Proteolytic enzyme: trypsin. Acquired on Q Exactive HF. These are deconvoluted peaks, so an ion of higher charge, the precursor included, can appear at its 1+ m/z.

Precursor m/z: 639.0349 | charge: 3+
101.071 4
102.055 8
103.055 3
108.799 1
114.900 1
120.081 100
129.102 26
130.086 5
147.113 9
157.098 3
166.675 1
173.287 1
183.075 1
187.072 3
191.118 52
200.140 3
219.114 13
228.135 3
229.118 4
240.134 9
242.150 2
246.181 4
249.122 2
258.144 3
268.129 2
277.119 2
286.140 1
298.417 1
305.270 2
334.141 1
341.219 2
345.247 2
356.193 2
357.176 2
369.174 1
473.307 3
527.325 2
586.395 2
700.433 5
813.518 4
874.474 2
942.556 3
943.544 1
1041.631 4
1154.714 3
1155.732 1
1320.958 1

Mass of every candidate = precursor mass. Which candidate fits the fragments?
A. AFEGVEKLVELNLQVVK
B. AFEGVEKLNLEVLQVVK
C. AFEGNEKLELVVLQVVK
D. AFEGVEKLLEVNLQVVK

Option A, AFEGVEKLVELNLQVVK.

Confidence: 99%
Ion assignments: {"101.071": "Q immonium", "102.055": "E immonium", "120.081": "F immonium", "129.102": "y1-H2O", "130.086": "y1-NH3", "147.113": "y1", "157.098": "int(GV)", "187.072": "int(EG)", "191.118": "a2", "200.140": "int(LN-CO)", "219.114": "b2", "228.135": "int(LN)", "229.118": "int(VE)", "240.134": "int(EK-H2O)", "242.150": "int(LQ)", "246.181": "y2", "249.122": "int(FE-CO)", "258.144": "int(EK)", "268.129": "int(EGV-H2O)", "277.119": "int(FE)", "286.140": "int(EGV)", "334.141": "int(FEG)", "341.219": "int(LNL)", "345.247": "y3", "356.193": "int(NLQ)", "357.176": "int(ELN)", "473.307": "y4", "586.395": "y5", "700.433": "y6", "813.518": "y7", "874.474": "b8", "942.556": "y8", "1041.631": "y9", "1154.714": "y10"}